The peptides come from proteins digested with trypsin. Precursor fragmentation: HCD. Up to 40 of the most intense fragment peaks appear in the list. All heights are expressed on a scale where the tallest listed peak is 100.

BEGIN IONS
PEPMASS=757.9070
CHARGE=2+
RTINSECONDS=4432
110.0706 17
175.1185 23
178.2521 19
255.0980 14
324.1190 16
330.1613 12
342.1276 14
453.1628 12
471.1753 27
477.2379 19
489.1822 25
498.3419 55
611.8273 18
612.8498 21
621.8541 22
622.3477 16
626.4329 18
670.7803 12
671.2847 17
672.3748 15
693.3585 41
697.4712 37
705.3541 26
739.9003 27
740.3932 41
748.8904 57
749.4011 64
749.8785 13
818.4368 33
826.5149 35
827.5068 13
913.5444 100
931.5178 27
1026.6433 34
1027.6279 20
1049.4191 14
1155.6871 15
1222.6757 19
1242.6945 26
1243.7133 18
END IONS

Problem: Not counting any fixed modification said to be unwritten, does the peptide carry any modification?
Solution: Yes. What should be reported: acetylation on the N-terminus.

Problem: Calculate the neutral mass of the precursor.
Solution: Mass (neutral) 1513.799 Da, computed as (m/z − 1.00728) × 2.

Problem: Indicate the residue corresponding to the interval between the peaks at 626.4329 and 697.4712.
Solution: The gap comes to 71.0383. The residue that fits is alanine (A), residue mass 71.0371.

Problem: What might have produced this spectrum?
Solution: [Acetyl]-ETSELSEAKPLIR
P(correct): 0.85

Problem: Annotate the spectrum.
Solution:
y8: 913.5444
precursor-NH3^2+: 749.4011
precursor-H2O^2+: 748.8904
y4: 498.3419
y6: 697.4712
y7: 826.5149
b4-H2O: 471.1753
y11: 1242.6945
b4: 489.1822
y1: 175.1185
y11^2+: 621.8541
y11-H2O^2+: 612.8498
y5: 626.4329
b6-H2O: 671.2847
y12^2+: 672.3748
b3-H2O: 342.1276
b2-H2O: 255.0980

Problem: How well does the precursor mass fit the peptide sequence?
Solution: Calculation gives m/z 757.9067, hence an error of +0.4 ppm.

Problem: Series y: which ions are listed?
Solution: y1, y4, y5, y6, y7, y8, y11 and y12.